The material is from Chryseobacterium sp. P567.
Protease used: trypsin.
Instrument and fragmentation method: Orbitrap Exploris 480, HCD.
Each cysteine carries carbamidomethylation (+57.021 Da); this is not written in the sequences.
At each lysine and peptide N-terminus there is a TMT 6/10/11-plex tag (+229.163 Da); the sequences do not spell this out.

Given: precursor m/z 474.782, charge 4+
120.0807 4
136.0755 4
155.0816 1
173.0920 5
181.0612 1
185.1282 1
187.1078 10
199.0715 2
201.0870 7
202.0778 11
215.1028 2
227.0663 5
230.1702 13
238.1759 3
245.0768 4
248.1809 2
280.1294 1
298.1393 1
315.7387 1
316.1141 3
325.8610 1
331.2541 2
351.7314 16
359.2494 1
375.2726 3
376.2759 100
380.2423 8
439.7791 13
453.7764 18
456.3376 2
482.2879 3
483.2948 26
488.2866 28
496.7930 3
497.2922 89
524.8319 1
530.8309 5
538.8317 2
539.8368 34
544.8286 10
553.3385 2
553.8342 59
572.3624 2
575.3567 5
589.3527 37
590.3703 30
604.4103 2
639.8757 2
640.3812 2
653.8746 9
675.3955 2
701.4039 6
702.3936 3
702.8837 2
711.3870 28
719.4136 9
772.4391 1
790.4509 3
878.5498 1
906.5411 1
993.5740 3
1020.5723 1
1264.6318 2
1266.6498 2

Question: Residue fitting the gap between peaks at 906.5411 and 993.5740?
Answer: The peaks are 87.0329 apart, matching serine (S) with residue mass 87.0320.

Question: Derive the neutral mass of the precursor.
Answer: Applying (m/z − 1.00728) × 4 yields 1895.099 Da.

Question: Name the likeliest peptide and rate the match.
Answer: KDGFSLAEDVK (firm, 99%)

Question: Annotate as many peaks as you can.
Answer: 376.2759: y1, 238.1759: y2++, 590.3703: y3, 719.4136: y4, 790.4509: y5, 351.7314: b2++, 380.2423: b3++, 906.5411: b4, 453.7764: b4++, 993.5740: b5, 497.2922: b5++, 553.8342: b6++, 589.3527: b7++, 653.8746: b8++, 711.3870: b9++, 359.2494: y1-NH3, 572.3624: y3-H2O, 701.4039: y4-H2O, 702.3936: y4-NH3, 772.4391: y5-H2O, 488.2866: b5-H2O++, 544.8286: b6-H2O++, 878.5498: a4, 173.0920: int. AE-CO, 185.1282: int. LA, 187.1078: int. DV-CO, 201.0870: int. AE, 215.1028: int. DV, 227.0663: int. ED-H2O, 245.0768: int. ED, 316.1141: int. AED, 120.0807: immonium F, 230.1702: whole tag

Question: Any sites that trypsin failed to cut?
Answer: Missed cleavage count: 1; located after K1.

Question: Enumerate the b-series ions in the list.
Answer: b2, b3, b4, b5, b6, b7, b8 and b9.

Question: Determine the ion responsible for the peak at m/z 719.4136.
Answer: m/z 719.4136 is y4: the last 4 residues (EDVK), charge 1+.

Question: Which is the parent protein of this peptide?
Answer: DNA-binding response regulator (AOB46_08200, A0A0N0ZXA0, Chryseobacterium indologenes), residues 59 to 69 (other genes whose proteins hold it: 1).